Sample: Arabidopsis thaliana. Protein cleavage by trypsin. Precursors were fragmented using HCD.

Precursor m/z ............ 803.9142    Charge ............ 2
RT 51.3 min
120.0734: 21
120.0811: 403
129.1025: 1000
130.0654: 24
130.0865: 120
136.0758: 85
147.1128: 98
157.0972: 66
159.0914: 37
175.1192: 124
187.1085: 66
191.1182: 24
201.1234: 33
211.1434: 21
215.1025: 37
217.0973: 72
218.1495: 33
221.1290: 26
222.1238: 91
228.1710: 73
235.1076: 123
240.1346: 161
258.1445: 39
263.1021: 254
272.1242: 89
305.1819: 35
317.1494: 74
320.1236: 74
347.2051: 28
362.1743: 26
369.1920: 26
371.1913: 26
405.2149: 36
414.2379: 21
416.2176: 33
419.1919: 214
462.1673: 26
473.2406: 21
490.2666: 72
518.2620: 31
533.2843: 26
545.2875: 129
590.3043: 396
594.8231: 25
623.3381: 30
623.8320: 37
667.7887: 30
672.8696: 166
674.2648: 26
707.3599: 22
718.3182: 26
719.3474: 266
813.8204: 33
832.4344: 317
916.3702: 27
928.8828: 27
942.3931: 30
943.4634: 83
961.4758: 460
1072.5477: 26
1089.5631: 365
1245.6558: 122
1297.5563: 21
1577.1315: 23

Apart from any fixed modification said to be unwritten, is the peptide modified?
No reportable modification.

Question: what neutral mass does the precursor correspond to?
The m/z less the proton mass (1.00728), all multiplied by 2, is 1605.814 Da.

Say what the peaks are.
175.12 is y1; 347.21 is y3; 533.28 is y4; 590.30 is y5; 719.35 is y6; 832.43 is y7; 961.48 is y8; 1089.56 is y9; 545.29 is y9²⁺; 594.82 is y10²⁺; 1245.66 is y11; 623.34 is y11²⁺; 672.87 is y12²⁺; 263.10 is b2; 362.17 is b3; 419.19 is b4; 518.26 is b5; 943.46 is y8-H2O; 1072.55 is y9-NH3; 235.11 is a2; 490.27 is a5; 129.10 is internal VG-CO; 157.10 is internal VG; 187.11 is internal DV-CO; 215.10 is internal DV; 228.17 is internal VK; 240.13 is internal KE-H2O; 258.14 is internal KE; 272.12 is internal DVG; 371.19 is internal DVGV; 414.24 is internal GVKE; 120.08 is immonium F; 159.09 is immonium W

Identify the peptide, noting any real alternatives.
FDVGVKEIEGWTAR
Confidence: secure